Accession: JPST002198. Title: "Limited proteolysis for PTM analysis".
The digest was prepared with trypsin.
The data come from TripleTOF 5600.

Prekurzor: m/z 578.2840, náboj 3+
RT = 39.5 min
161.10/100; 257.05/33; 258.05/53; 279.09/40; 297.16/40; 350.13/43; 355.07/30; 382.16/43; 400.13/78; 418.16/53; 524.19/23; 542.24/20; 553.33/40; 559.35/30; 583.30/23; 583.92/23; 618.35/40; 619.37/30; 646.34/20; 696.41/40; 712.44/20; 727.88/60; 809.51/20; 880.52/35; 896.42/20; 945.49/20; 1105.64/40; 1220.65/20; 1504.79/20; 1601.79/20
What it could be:
- MM[Oxidation]YADPQALHALLDK (60%)
- M[Oxidation]MYADPQALHALLDK (40%)
Protein's organism: Escherichia coli | Precursor neutral mass: 1731.830 Da
Ion assignments (first sequence):
y5+ 559.35
y6+ 696.41
y8+ 880.52
y10+ 1105.64
y10++ 553.33
y11+ 1220.65
y12++ 646.34
y13++ 727.88
y14+ 1601.79
b2+ 279.09
int. YAD 350.13